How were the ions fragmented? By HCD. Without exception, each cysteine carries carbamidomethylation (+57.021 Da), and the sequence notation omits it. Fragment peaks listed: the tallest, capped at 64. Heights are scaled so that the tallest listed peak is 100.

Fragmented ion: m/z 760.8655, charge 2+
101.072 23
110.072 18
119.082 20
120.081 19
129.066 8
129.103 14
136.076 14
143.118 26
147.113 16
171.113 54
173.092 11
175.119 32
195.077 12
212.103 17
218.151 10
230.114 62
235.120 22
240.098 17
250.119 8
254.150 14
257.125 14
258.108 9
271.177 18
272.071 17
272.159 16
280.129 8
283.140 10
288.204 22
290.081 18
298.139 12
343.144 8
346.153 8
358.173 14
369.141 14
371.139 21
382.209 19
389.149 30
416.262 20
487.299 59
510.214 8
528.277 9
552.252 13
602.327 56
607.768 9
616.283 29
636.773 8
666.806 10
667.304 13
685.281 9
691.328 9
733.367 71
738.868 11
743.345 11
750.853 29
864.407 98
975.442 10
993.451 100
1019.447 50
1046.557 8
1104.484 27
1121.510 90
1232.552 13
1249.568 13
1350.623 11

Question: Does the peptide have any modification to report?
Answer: None to report.

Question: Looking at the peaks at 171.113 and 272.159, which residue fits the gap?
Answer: They sit 101.046 apart, and that matches threonine (T) (residue mass 101.048).

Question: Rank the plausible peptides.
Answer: VATQQEMMDAQLR
How sure: 0.99

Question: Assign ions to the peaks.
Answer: {"101.072": "imm Q", "143.118": "a2", "171.113": "b2", "173.092": "int(AT)", "175.119": "y1", "212.103": "int(TQ-H2O)", "230.114": "int(TQ)", "240.098": "int(QE-H2O)", "254.150": "b3-H2O", "257.125": "int(QQ)", "258.108": "int(QE)", "271.177": "y2-NH3", "272.159": "b3", "288.204": "y2", "358.173": "int(TQQ)", "371.139": "int(QEM-H2O)", "382.209": "b4-H2O", "389.149": "int(QEM)", "416.262": "y3", "487.299": "y4", "528.277": "b5", "552.252": "y9-H2O^2", "602.327": "y5", "616.283": "y10-H2O^2", "666.806": "y11-H2O^2", "667.304": "y11-NH3^2", "733.367": "y6", "864.407": "y7", "975.442": "y8-H2O", "993.451": "y8", "1104.484": "y9-NH3", "1121.510": "y9", "1232.552": "y10-NH3", "1249.568": "y10", "1350.623": "y11"}